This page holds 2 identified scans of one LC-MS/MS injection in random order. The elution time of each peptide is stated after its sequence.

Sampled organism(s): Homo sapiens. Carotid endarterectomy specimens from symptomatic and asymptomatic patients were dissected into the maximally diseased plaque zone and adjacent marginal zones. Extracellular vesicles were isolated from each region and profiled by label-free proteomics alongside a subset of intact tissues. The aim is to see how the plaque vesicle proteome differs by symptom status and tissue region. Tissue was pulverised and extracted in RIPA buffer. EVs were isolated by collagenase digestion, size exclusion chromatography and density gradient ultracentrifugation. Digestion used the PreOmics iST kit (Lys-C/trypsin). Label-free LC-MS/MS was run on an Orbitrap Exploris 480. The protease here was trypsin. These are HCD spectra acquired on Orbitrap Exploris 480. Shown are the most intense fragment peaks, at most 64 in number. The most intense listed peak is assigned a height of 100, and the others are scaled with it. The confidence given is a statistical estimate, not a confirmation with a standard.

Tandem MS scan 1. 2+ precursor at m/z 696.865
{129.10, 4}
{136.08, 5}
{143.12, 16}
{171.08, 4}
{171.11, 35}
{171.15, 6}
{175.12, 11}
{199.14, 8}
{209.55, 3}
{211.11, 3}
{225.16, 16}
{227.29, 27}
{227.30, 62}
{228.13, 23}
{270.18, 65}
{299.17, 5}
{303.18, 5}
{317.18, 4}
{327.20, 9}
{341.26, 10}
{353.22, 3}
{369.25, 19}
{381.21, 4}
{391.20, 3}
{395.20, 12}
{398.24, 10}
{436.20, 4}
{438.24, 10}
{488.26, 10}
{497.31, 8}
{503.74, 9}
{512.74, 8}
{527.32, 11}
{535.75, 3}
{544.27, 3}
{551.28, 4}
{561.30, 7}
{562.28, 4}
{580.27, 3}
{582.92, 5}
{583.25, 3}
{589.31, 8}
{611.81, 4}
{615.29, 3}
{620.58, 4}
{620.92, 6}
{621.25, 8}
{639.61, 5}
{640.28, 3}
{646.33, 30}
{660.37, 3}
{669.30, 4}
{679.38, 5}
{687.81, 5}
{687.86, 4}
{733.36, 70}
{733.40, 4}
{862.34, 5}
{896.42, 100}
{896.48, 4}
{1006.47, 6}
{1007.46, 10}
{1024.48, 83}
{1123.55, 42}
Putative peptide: VAVVQYSGTGQQR
Confidence in the match: 0.99
Ion assignments:
- immonium Y, 136.08
- a2, 143.12
- b2, 171.11
- internal-VV-CO, 171.15
- y1, 175.12
- internal-VV, 199.14
- internal-VQ, 228.13
- b3, 270.18
- y2, 303.18
- internal-VVQ, 327.20
- a4, 341.26
- b4, 369.25
- internal-VQY, 391.20
- internal-AVVQ, 398.24
- y4, 488.26
- b5, 497.31
- y9-H2O++, 503.74
- y9++, 512.74
- y10++, 562.28
- y5, 589.31
- y11++, 611.81
- y6, 646.33
- b6, 660.37
- prec-H2O++, 687.86
- y7, 733.36
- y8, 896.42
- y9-H2O, 1006.47
- y9-NH3, 1007.46
- y9, 1024.48
- y10, 1123.55
Elution time: 20.4 minutes

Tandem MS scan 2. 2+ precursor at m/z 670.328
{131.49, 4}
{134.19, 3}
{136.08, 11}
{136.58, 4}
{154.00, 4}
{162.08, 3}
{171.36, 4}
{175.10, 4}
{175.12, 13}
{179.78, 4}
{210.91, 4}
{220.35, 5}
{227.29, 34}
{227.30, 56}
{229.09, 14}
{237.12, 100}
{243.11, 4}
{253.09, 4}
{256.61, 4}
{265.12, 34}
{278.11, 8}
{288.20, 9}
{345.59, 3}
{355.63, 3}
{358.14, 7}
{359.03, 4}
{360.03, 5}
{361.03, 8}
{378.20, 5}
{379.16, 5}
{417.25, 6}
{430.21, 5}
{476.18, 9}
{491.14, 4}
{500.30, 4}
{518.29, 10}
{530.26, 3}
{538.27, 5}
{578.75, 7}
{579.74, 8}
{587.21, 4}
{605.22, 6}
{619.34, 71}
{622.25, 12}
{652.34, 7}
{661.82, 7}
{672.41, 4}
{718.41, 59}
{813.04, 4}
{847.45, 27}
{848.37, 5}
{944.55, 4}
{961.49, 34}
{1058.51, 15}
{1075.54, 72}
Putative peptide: TYNNEVTTEIR
Confidence in the match: 0.99
Ion assignments:
- immonium Y, 136.08
- y1, 175.12
- internal-NN, 229.09
- a2, 237.12
- b2, 265.12
- internal-YN, 278.11
- y2, 288.20
- internal-NNE, 358.14
- b3, 379.16
- y3, 417.25
- b4-NH3, 476.18
- y4, 518.29
- y9++, 538.27
- b5-NH3, 605.22
- y5, 619.34
- b5, 622.25
- prec-NH3++, 661.82
- y6, 718.41
- y7, 847.45
- y8, 961.49
- y9-NH3, 1058.51
- y9, 1075.54
Elution time: 25.1 minutes